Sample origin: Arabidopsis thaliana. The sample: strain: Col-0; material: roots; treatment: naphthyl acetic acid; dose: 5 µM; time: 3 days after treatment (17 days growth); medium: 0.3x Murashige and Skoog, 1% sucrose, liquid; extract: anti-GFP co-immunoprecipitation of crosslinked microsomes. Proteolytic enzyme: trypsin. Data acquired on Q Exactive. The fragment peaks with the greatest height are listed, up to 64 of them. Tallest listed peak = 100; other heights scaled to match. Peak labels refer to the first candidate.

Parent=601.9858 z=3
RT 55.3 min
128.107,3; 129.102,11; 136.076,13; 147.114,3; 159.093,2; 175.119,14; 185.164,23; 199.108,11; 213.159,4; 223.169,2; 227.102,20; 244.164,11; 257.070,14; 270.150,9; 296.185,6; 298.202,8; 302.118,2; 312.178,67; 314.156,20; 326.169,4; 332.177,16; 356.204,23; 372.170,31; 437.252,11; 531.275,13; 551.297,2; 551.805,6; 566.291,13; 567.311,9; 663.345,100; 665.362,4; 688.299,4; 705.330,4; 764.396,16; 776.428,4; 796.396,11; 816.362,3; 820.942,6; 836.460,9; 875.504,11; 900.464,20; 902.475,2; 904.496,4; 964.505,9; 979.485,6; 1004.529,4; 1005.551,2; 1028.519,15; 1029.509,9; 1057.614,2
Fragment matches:
- y5, 663.345
- a2, 185.164
- b8, 900.464
- internal PE, 227.102
- y5^2, 332.177
- y13-64^2, 764.396
- b9, 1028.519
- y1, 175.119
- imm Y, 136.076
- y4, 566.291
- y3, 437.252
- y13^2, 796.396
- internal PE-28, 199.108
- b8-64, 836.460
- b2, 213.159
- y6, 776.428
- internal PEV, 326.169
- y7, 904.496
- parent^2, 902.475
What it could be:
1. VLTRPM[Oxidation]ADQLPEVYR, 99%
Modified residues: oxidation on M6 | Formula: C79H130N22O24S | Monoisotopic mass: 1802.9349 Da | Error: +0.4 ppm | Intensity explained: 50% | Bond coverage: 7 of 14 | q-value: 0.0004 | Order not shown by the fragments: V1-L2, T3-D8, V13-Y14